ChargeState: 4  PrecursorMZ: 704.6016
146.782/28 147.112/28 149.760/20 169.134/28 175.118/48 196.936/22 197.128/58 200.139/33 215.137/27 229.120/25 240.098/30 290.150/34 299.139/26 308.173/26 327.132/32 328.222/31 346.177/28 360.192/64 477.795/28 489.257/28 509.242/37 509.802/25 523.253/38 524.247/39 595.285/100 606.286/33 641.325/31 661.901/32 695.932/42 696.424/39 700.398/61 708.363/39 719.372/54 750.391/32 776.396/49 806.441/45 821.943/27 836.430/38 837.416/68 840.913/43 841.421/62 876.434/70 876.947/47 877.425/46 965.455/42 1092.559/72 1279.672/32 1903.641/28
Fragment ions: y1 175.118 | y2 290.150 | y4 524.247 | y5 595.285 | y6 708.363 | y7 836.430 | y8 965.455 | b2 308.173 | b12(2+) 719.372 | b13(2+) 776.396 | b14(2+) 840.913 | b15(2+) 876.434 | y6-NH3(2+) 346.177 | b14(2+) 13C 841.421
What it could be:
1) LH(cam)LDEVKPEGYVNEAVEQIAYADR (confidence 0.60)
2) (cam)-LHLDEVKPEGYVNEAVEQIAYADR (confidence 0.10)
Positional isomers that this scan does not fully resolve.

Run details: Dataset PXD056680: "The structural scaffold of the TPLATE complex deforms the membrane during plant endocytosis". Taxonomy: Arabidopsis thaliana. Enzyme: trypsin.